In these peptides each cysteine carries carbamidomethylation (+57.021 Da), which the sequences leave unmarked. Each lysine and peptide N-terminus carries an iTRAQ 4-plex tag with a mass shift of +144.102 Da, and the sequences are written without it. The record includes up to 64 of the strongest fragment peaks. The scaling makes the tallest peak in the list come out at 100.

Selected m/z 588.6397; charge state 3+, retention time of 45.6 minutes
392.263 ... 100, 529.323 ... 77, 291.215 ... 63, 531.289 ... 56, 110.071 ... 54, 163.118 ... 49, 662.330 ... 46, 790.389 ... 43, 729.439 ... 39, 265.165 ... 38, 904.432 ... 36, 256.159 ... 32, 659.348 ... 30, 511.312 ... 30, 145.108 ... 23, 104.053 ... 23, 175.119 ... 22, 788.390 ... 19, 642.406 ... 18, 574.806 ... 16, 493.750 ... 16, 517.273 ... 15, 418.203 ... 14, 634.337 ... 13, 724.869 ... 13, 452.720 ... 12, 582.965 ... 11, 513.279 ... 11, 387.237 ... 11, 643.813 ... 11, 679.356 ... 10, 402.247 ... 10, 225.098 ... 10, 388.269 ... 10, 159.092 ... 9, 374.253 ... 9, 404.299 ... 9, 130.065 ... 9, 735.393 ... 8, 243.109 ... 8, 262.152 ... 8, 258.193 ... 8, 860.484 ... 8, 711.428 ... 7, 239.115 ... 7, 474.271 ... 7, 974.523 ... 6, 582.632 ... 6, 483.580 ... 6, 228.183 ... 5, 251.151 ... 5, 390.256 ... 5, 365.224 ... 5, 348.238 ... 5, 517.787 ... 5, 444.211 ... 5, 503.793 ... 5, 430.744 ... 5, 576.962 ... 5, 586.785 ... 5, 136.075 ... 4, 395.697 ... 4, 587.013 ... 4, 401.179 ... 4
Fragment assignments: {"104.053": "imm. M", "110.071": "imm. H", "145.108": "intact tag", "239.115": "internal HT", "243.109": "internal QN", "251.151": "internal IH", "256.159": "y3-H2O(2+)", "258.193": "b1", "265.165": "y3(2+)", "291.215": "y1", "365.224": "y5(2+)", "374.253": "y2-H2O", "387.237": "b2", "392.263": "y2", "430.744": "y6(2+)", "474.271": "b3", "511.312": "y3-H2O", "513.279": "b4-H2O", "529.323": "y3", "531.289": "b4", "582.632": "p-H2O(3+)", "582.965": "p-NH3(3+)", "634.337": "a5", "642.406": "y4", "662.330": "b5", "711.428": "y5-H2O", "729.439": "y5", "790.389": "b6", "860.484": "y6", "904.432": "b7", "974.523": "y7"}
Interpretation: LESGMQNMSIHTK
ID confidence: almost certain
Modified residues: only the fixed ones
Calculated monoisotopic mass: 1762.8950 Da
Precursor mass error: +1.3 ppm
Share of listed intensity explained: 69%
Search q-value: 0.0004
Source protein: Keratin, type II cytoskeletal 8 (KRT8, P05787)
Location: 402-414
Residues the ladder does not order: none

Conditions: This sample is of Homo sapiens origin. Experimental condition: strain: HCT116; material: cells; health: colorectal cancer; itraq mix: metastatic clone (116, 117) vs non-metastatic parent clone (114, 115). enzyme=trypsin. These spectra were measured on LTQ Orbitrap Velos.